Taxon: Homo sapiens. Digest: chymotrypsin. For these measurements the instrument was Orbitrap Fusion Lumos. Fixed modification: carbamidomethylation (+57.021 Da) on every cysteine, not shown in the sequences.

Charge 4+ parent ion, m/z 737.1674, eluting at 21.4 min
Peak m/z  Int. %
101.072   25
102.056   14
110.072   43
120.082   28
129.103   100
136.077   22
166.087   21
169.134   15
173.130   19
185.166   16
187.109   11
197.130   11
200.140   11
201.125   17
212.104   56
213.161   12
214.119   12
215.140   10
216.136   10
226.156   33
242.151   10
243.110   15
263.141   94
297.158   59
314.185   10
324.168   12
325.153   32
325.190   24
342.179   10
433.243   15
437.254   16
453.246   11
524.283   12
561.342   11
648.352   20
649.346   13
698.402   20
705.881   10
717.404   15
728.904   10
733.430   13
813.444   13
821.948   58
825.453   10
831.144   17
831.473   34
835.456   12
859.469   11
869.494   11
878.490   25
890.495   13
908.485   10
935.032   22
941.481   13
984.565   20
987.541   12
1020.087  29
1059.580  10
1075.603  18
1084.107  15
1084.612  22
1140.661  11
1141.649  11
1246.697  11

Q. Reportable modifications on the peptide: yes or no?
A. No reportable modification.

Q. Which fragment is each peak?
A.
m/z 433.243: y4
m/z 561.342: y5 +K
m/z 698.402: y6 +H
m/z 835.456: y7 +H
m/z 821.948: y14²⁺
m/z 878.490: y15²⁺ +L
m/z 935.032: y16²⁺ +L
m/z 984.565: y17²⁺ +V
m/z 1020.087: y18²⁺ +A
m/z 1084.107: y19²⁺ +Q
m/z 1140.661: y20²⁺ +I
m/z 831.144: y22³⁺ +PN
m/z 243.110: b3 +QGG
m/z 342.179: b4 +V
m/z 129.103: y1-H2O
m/z 216.136: y2-H2O
m/z 813.444: y14-NH3²⁺
m/z 869.494: y15-H2O²⁺
m/z 1075.603: y19-NH3²⁺
m/z 324.168: b4-H2O
m/z 325.153: b4-NH3
m/z 437.254: b5-H2O
m/z 648.352: b7-H2O
m/z 101.072: a1
m/z 314.185: a4
m/z 214.119: int(GGV)
m/z 325.190: int(LPN)
m/z 453.246: int(PNIQ)
m/z 524.283: int(PNIQA)
m/z 102.056: imm E
m/z 110.072: imm H
m/z 649.346: b7-H2O isotope
m/z 831.473: y22³⁺ isotope
m/z 1084.612: y19²⁺ isotope

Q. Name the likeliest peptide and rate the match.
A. QGGVLPNIQAVLLPKKTESHHHKAQSK (very strong)

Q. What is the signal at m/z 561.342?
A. For m/z 561.342, the assignment is y5: the last 5 residues (KAQSK), charge 1+.

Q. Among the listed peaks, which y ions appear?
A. y4, y5, y6, y7, y14, y15, y16, y17, y18, y19, y20 and y22.